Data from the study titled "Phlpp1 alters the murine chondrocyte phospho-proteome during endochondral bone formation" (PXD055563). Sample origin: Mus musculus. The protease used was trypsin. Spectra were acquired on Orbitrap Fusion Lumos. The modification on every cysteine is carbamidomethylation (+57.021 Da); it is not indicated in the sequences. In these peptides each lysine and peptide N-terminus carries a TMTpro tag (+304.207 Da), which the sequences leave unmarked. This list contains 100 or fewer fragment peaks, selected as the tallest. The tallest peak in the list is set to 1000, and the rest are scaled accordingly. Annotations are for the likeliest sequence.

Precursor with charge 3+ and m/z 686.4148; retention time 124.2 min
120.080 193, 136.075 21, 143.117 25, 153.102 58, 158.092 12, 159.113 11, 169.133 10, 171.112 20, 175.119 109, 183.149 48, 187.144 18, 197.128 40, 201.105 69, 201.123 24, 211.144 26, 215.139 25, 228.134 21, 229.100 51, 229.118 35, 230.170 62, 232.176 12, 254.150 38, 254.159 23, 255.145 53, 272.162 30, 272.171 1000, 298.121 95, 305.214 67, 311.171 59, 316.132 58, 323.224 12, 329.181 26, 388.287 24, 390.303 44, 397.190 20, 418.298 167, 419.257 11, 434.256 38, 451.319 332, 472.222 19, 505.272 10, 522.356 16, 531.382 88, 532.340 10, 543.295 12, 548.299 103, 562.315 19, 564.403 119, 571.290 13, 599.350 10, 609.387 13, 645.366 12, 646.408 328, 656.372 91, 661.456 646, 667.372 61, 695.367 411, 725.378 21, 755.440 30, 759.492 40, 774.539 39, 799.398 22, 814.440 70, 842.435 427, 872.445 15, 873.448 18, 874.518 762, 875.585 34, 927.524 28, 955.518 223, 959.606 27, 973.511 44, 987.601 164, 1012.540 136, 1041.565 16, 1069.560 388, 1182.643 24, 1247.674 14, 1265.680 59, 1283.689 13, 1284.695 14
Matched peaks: 120.08 imm F, 143.12 LG-CO internal, 171.11 LG internal, 183.15 LP-CO internal, 187.14 IT-CO internal, 197.13 IT-H2O internal, 211.14 LP internal, 215.14 IT internal, 228.13 LGG internal, 254.15 GIT-H2O internal, 272.16 GIT internal, 305.21 intact tag, 329.18 GGIT internal, 434.26 b1, 451.32 y1, 548.30 b2, 564.40 y2, 661.46 y3, 667.37 a3, 695.37 b3, 774.54 y4, 814.44 a4, 842.44 b4, 875.59 y5, 927.52 a5, 955.52 b5, 1012.54 b6, 1041.57 a7, 1069.56 b7, 1182.64 b8, 1265.68 b9-H2O, 1283.69 b9, 1284.70 b9 iso1
Candidate peptides:
- ENFFLGGITLPLK: 99%
Monoisotopic mass: 2056.2218 Da
Error: +0.4 ppm
Share of listed intensity explained: 49%
Cleavages seen: 12 of 12
Species: Mus musculus
Observed mass: 2056.223 Da
Order taken from the database: none
Further peaks fit a co-eluting peptide: ILDIDIPMSVGVIDPR/3 at m/z 686.39, with 175.12 y1, 272.17 y2, 531.38 b2, 599.35 y5, 646.41 b3, 656.37 y6, 755.44 y7, 759.49 b4, 874.52 b5, 973.51 y9, 987.60 b6